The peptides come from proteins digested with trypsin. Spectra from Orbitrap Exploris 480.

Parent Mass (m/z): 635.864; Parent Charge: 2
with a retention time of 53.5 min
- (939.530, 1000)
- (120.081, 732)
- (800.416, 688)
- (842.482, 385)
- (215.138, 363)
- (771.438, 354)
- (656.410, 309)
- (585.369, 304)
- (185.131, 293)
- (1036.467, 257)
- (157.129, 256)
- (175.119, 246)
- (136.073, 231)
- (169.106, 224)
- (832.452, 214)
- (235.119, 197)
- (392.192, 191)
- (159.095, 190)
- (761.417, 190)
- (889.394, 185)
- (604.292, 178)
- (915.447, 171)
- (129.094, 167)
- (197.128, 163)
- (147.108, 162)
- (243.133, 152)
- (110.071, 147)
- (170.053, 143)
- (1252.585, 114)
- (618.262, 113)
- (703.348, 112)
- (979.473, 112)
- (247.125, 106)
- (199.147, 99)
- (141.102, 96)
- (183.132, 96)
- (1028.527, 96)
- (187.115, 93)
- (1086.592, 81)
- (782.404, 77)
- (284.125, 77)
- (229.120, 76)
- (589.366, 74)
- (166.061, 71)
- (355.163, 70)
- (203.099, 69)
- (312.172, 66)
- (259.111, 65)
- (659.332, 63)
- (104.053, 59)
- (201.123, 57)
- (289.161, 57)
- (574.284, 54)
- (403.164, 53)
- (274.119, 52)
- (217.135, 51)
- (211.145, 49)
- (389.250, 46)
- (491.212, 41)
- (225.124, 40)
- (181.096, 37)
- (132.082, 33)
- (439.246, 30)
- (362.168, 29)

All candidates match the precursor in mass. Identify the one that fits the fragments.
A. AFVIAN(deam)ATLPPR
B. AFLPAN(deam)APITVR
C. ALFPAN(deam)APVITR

Candidate C: ALFPAN(deam)APVITR. b and y ions matched to peaks: 1 for A, 6 for B and 9 for C.

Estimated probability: 0.99
Peak identities:
mz,ion
175.119,y(1)
389.250,y(3)
585.369,y(5)
656.410,y(6)
771.438,y(7)
842.482,y(8)
939.530,y(9)
1086.592,y(10)
185.131,b(2)
284.125,internal PAN(deam)
355.163,internal PAN(deam)A
120.081,F immonium